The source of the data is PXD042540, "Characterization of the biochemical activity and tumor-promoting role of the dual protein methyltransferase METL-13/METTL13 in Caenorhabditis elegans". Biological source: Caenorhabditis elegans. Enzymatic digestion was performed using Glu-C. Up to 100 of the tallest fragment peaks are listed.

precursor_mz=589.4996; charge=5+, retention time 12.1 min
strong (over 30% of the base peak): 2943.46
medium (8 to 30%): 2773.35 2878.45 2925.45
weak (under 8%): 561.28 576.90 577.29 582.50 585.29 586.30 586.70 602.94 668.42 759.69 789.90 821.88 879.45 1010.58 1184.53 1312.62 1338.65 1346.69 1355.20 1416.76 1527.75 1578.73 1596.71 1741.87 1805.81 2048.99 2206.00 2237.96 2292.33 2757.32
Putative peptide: GIVRLQAGTNKYDSQKGM[+15.9949]TGFGTGRRE
How sure: strong
PTMs: oxidation on M18 | Monoisotopic mass: 2942.4781 Da | Precursor error: -5.6 ppm | Intensity explained: 70% | Bond coverage: 10 of 26 | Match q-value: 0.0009 | Source protein: Protein unc-87 (unc-87, P37806) | Protein's organism: Caenorhabditis elegans | Observed mass: 2942.462 Da
Annotation: y21+++ 759.69, y15++ 821.88, y8 879.45, b10 1010.58, y11 1184.53, y12 1312.62, b13 1416.76, y14 1527.75, y16 1805.81, y20 2206.00, y25 2773.35, prec 2943.46